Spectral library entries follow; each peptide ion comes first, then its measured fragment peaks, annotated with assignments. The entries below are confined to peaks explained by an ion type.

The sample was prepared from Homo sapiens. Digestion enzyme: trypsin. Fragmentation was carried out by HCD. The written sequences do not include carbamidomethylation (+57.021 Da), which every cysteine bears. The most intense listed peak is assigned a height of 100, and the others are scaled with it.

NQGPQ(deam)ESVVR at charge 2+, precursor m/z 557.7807
101.072; 4 <Q immonium>
102.056; 4 <E immonium>
127.087; 3 <GP-CO internal>
155.082; 5 <GP internal>
175.120; 17 <y1>
226.084; 29 <b2-NH3>
227.104; 5 <PQ(deam) internal>
243.110; 32 <b2>
274.190; 4 <y2>
283.106; 5 <b3-NH3>
300.132; 7 <b3>
373.259; 4 <y3>
399.214; 5 <y7-H2O 2+>
408.218; 9 <y7 2+>
460.291; 18 <y4>
491.754; 7 <y9-H2O 2+>
589.334; 12 <y5>
700.370; 4 <y6-H2O>
718.376; 6 <y6>
815.431; 44 <y7>
855.429; 3 <y8-NH3>
872.453; 100 <y8>
983.487; 4 <y9-NH3>
Conf.: 99%